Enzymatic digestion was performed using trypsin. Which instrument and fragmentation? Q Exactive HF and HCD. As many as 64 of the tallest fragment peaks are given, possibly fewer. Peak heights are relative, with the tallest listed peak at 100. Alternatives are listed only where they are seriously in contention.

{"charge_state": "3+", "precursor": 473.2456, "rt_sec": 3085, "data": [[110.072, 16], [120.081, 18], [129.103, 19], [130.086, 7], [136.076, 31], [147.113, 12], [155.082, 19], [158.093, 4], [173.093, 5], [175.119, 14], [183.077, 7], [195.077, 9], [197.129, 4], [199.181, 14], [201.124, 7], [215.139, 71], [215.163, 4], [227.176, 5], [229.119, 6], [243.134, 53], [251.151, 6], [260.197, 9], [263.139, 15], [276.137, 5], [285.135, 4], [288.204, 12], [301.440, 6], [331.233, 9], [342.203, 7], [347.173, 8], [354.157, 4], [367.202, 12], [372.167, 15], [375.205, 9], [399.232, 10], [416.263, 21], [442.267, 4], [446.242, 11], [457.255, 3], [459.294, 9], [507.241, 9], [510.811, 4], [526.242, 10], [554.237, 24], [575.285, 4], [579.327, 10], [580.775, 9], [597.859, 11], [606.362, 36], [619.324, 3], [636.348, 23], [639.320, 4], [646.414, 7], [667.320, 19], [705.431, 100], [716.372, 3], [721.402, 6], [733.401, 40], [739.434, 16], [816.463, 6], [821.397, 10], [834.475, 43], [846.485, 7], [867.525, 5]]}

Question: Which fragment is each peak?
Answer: y1 +R 175.119; y2 +I 288.204; y3 +Q 416.263; y4 +Y 579.327; y5 +G 636.348; y6 +P 733.401; y6^2 367.202; y7 +L 846.485; y1-17 158.093; y3-17 399.232; y5-17 619.324; y6-17 716.372; b2-18 183.077; b5-18 554.237; b6-18 667.320; b8-18 821.397; a2 173.093; SFH-18 internal 354.157; SFH internal 372.167; imm. H 110.072; imm. F 120.081; imm. Y 136.076

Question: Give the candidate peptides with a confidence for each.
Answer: EASFHLPGYQIR 0.99